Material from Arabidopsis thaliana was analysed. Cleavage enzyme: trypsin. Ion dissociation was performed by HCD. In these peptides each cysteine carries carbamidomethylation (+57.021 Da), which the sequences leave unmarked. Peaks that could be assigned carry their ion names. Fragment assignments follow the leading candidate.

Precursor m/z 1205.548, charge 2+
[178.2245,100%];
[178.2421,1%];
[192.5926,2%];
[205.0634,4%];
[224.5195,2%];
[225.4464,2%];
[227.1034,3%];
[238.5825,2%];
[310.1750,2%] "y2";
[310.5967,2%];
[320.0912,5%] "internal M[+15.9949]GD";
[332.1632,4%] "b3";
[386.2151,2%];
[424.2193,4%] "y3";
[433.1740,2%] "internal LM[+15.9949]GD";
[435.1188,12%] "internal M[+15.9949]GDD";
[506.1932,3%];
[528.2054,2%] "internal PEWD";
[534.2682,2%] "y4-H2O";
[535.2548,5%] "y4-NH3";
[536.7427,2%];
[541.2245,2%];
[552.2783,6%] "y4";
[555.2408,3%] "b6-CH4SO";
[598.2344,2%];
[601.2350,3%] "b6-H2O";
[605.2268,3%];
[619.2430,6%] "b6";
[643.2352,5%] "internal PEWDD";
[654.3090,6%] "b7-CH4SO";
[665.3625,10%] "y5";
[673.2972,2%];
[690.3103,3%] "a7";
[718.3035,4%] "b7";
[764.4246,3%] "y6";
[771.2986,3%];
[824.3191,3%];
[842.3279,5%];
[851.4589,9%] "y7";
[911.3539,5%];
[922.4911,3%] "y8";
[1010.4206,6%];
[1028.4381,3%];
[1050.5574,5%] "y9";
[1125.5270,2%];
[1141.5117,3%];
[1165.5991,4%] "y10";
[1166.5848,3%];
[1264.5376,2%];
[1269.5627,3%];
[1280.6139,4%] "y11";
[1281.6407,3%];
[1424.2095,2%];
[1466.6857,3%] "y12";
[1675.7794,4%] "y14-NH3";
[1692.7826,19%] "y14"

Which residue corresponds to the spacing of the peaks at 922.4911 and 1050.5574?
For a gap of 128.0663, the match is glutamine (Q), with residue mass 128.0586.

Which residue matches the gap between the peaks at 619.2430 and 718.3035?
The match is valine (V): gap 99.0605, residue mass 99.0684.

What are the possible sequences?
ALM[+15.9949]GDDVPEWDDQASVIQNYK (99%)

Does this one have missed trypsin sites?
No missed cleavages.

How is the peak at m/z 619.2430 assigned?
m/z 619.2430 is assigned as b6, that is, the first 6 residues (ALMGDD), charge 1+.

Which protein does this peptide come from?
Nucleolar protein 16 (At1g02870, A0A654E7I8), residues 39 to 59; it is shared, with other genes numbering 3.